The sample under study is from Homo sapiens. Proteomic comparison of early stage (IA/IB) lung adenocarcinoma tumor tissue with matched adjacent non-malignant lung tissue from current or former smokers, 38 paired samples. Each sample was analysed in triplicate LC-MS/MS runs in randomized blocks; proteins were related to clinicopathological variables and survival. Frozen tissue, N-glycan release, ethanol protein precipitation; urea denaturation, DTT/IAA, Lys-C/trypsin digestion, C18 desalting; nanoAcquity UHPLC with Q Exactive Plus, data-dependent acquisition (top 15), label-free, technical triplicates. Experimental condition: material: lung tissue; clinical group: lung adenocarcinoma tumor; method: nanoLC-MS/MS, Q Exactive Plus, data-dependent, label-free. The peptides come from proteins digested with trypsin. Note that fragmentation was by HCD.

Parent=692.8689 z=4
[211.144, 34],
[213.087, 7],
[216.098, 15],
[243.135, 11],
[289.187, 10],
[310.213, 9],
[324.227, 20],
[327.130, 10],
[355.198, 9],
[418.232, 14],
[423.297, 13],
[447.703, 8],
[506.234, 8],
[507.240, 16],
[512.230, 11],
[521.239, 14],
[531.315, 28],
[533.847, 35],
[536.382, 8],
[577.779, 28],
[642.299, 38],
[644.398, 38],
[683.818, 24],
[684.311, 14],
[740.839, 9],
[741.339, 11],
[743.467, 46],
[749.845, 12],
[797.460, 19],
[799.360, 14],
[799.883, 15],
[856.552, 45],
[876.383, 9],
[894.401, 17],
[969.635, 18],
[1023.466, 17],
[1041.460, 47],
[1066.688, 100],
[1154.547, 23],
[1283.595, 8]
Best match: (carb)-AVMDHISDSFLETNVPLLVLIEAAK
Certainty: good
Lower-ranked matches: n/a
PTMs: carbamylation on the N-terminus
Calculated monoisotopic mass: 2767.4466 Da
Precursor error: -0.0 ppm
Intensity explained: 53%
Cleavages seen: 8 of 24
Source protein: Catenin alpha-2 (CTNNA2, P26232)
Precursor neutral mass: 2767.446 Da
Residues the ladder does not order: A1-V15, A23-K25
Annotation: y3 at 289.187; y4 at 418.232; y5 at 531.315; y6 at 644.398; y7 at 743.467; y8 at 856.552; y9 at 969.635; y10 at 1066.688; y10^2 at 533.847; int. PL at 211.144; int. TN at 216.098; int. LE at 243.135; int. VPL at 310.213; int. PLL at 324.227; int. VPLL at 423.297; int. PLLVL at 536.382